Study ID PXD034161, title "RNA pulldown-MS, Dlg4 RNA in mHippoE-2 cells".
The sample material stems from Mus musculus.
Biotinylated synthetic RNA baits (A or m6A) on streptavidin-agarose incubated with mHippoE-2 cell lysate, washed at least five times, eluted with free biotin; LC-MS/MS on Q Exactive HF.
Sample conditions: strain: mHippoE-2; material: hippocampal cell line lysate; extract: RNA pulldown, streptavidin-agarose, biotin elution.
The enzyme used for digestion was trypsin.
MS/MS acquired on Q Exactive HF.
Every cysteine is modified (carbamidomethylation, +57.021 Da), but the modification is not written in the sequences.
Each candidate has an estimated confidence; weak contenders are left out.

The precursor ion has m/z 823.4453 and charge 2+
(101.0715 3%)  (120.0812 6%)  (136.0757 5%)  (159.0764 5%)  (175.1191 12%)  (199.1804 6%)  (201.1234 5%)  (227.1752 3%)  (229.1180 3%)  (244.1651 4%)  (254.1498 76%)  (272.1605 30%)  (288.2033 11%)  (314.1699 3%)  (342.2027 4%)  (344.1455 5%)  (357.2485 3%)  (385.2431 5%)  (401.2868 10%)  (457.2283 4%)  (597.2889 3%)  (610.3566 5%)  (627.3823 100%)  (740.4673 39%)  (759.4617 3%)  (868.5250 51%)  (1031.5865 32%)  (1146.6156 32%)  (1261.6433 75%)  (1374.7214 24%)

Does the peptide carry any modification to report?
No.

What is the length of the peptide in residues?
Residues: 14.

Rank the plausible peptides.
  ASLLDDYQLPEILR: confident, 99%

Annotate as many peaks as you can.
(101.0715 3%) [Imm-Q]  (120.0812 6%) [unknown]  (136.0757 5%) [Imm-Y]  (159.0764 5%) [b2+]  (175.1191 12%) [y1+]  (199.1804 6%) [int. LL-CO]  (201.1234 5%) [int. SL]  (227.1752 3%) [int. LL]  (229.1180 3%) [int. LD]  (244.1651 4%) [a3+]  (254.1498 76%) [b3-H2O+]  (272.1605 30%) [b3+]  (288.2033 11%) [y2+]  (314.1699 3%) [unknown]  (342.2027 4%) [int. LLD]  (344.1455 5%) [int. LDD]  (357.2485 3%) [a4+]  (385.2431 5%) [b4+]  (401.2868 10%) [y3+]  (457.2283 4%) [int. LLDD]  (597.2889 3%) [b6-H2O+]  (610.3566 5%) [y5-NH3+]  (627.3823 100%) [y5+]  (740.4673 39%) [y6+]  (759.4617 3%) [unknown]  (868.5250 51%) [y7+]  (1031.5865 32%) [y8+]  (1146.6156 32%) [y9+]  (1261.6433 75%) [y10+]  (1374.7214 24%) [y11+]

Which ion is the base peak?
The m/z 627.3823 peak is y5+, meaning the last 5 residues (PEILR), charge 1+.

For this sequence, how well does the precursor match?
Computed m/z 823.4434, giving +2.3 ppm error.

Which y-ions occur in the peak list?
y1, y2, y3, y5, y6, y7, y8, y9, y10 and y11.

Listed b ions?
b2, b3 and b4.